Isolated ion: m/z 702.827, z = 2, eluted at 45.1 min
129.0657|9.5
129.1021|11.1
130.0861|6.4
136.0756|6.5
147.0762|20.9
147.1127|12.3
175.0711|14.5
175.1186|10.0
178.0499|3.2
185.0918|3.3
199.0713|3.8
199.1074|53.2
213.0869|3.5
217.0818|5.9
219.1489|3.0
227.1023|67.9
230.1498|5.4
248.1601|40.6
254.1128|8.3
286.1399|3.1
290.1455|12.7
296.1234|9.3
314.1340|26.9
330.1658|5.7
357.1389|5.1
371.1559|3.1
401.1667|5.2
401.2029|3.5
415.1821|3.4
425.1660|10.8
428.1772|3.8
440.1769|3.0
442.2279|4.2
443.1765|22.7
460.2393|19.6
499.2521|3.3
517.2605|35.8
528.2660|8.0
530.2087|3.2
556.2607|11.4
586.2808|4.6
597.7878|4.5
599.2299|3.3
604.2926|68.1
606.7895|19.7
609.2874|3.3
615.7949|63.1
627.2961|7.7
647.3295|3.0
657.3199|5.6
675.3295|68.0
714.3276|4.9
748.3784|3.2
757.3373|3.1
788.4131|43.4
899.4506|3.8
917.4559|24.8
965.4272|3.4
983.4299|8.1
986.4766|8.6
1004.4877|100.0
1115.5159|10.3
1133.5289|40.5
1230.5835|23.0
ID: SSPESELASGPDTK
ID confidence: firm
Modified residues: none | Formula: C57H93N15O26 | Theoretical neutral mass: 1403.6416 Da | Backbone bonds with an ion: 11 of 13 | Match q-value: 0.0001 | Precursor neutral mass: 1403.639 Da | Stretches of unproven order: P11-D12
Fragment ions:
129.0657|9.5 <?>
129.1021|11.1 <y1-H2O>
130.0861|6.4 <y1-NH3>
136.0756|6.5 <?>
147.0762|20.9 <a2>
147.1127|12.3 <y1>
175.0711|14.5 <b2>
175.1186|10.0 <?>
178.0499|3.2 <?>
185.0918|3.3 <internal SP>
199.0713|3.8 <internal ES-H2O>
199.1074|53.2 <internal PE-CO>
213.0869|3.5 <internal PD>
217.0818|5.9 <internal ES>
219.1489|3.0 <?>
227.1023|67.9 <internal PE>
230.1498|5.4 <y2-H2O>
248.1601|40.6 <y2>
254.1128|8.3 <b3-H2O>
286.1399|3.1 <?>
290.1455|12.7 <?>
296.1234|9.3 <internal SPE-H2O>
314.1340|26.9 <internal SPE>
330.1658|5.7 <internal SEL>
357.1389|5.1 <internal SGPD>
371.1559|3.1 <internal GPDT>
401.1667|5.2 <b4>
401.2029|3.5 <internal SELA>
415.1821|3.4 <?>
425.1660|10.8 <?>
428.1772|3.8 <?>
440.1769|3.0 <?>
442.2279|4.2 <y4-H2O>
443.1765|22.7 <internal PESE>
460.2393|19.6 <y4>
499.2521|3.3 <y5-H2O>
517.2605|35.8 <y5>
528.2660|8.0 <?>
530.2087|3.2 <?>
556.2607|11.4 <internal PESEL>
586.2808|4.6 <y6-H2O>
597.7878|4.5 <?>
599.2299|3.3 <b6-H2O>
604.2926|68.1 <y6>
606.7895|19.7 <y12-H2O++>
609.2874|3.3 <?>
615.7949|63.1 <y12++>
627.2961|7.7 <internal PESELA>
647.3295|3.0 <?>
657.3199|5.6 <y7-H2O>
675.3295|68.0 <y7>
714.3276|4.9 <?>
748.3784|3.2 <?>
757.3373|3.1 <?>
788.4131|43.4 <y8>
899.4506|3.8 <y9-H2O>
917.4559|24.8 <y9>
965.4272|3.4 <?>
983.4299|8.1 <?>
986.4766|8.6 <y10-H2O>
1004.4877|100.0 <y10>
1115.5159|10.3 <y11-H2O>
1133.5289|40.5 <y11>
1230.5835|23.0 <y12>

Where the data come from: The sample was prepared from Marchantia polymorpha. For digestion, trypsin was used. The mass spectrometer used was Orbitrap Exploris 480, with HCD as the fragmentation method.